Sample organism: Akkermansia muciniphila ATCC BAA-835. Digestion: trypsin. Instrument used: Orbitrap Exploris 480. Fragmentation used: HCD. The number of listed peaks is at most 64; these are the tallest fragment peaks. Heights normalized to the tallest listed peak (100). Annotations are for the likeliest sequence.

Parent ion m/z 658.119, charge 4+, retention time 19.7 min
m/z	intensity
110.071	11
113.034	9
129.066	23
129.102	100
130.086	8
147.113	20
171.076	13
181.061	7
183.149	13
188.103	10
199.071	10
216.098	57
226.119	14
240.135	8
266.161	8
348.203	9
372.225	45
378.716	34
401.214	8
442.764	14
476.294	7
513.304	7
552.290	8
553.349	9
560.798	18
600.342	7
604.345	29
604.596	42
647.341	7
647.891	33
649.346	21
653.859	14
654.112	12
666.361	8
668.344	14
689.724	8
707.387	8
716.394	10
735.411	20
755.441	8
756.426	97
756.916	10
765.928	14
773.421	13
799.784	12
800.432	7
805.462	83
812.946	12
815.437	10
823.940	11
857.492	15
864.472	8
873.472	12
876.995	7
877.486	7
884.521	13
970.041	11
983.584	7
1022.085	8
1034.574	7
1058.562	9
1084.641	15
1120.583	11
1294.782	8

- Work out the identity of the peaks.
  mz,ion
147.113,y(1)+
372.225,y(3)+
756.426,y(7)+
378.716,y(7)++
884.521,y(8)+
442.764,y(8)++
983.584,y(9)+
1084.641,y(10)+
1294.782,y(12)+
647.891,y(12)++
755.441,y(14)++
812.946,y(15)++
876.995,y(16)++
970.041,y(17)++
689.724,y(18)+++
735.411,y(19)+++
805.462,y(21)+++
604.345,y(21)++++
216.098,b(2)+
1120.583,b(9)+
560.798,b(9)++
668.344,b(11)++
773.421,b(13)++
823.940,b(14)++
873.472,b(15)++
129.102,y(1)-H2O+
130.086,y(1)-NH3+
199.071,b(2)-NH3+
552.290,b(9)-NH3++
864.472,b(15)-H2O++
188.103,a(2)+
653.859,p-NH3++++
226.119,internal-QP
266.161,internal-HK
348.203,internal-PLH
110.071,immonium H
604.596,y(21)++++ iso1
654.112,p-NH3++++ iso1

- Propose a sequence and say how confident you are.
  TNPLHKWKDSQPLTVKPSSLPQK - secure, 99%